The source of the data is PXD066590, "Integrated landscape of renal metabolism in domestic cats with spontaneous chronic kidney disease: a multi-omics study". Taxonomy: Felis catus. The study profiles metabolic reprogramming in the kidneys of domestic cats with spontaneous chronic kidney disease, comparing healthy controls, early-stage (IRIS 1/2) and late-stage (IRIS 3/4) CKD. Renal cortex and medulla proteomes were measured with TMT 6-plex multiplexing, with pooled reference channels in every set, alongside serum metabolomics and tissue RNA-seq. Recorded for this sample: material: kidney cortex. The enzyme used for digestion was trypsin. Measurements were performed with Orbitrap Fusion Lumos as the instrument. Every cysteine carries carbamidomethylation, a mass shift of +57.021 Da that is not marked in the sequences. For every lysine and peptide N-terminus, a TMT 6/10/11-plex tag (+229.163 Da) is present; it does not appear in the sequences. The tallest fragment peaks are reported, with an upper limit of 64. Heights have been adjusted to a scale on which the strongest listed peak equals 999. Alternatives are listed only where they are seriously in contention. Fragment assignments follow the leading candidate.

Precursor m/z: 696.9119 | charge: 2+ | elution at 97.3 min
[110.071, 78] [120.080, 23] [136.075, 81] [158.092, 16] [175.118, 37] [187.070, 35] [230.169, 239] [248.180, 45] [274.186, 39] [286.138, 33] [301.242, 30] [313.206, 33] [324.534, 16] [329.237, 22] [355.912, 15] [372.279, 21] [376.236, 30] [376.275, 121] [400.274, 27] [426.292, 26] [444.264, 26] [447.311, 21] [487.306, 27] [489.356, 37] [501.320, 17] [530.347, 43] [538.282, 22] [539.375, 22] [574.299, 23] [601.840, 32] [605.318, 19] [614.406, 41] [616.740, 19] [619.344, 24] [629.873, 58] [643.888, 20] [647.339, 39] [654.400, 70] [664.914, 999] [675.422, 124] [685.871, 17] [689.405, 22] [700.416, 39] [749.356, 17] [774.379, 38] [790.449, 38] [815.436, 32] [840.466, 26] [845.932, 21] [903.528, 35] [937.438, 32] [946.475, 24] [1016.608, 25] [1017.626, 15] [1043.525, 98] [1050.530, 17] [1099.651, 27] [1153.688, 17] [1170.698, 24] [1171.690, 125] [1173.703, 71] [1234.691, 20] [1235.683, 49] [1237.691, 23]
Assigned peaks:
- cleaved tag, 230.169
- y1, 376.275
- b2-CH4SO, 426.292
- y2, 489.356
- b3-CH4SO, 539.375
- b4-CH4SO, 654.400
- prec-CH4SO^2+, 664.914
- y4, 675.422
- y5, 790.449
- b6-CH4SO, 840.466
- y6, 903.528
- y7, 1016.608
Candidates, best first:
  M(ox)LLDGEIK, probability 90%
Elemental formula: C56[13C]8H111N11[15N]2O18S | Precursor error: -0.5 ppm | Matched intensity: 50% | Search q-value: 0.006 | Precursor neutral mass: 1391.809 Da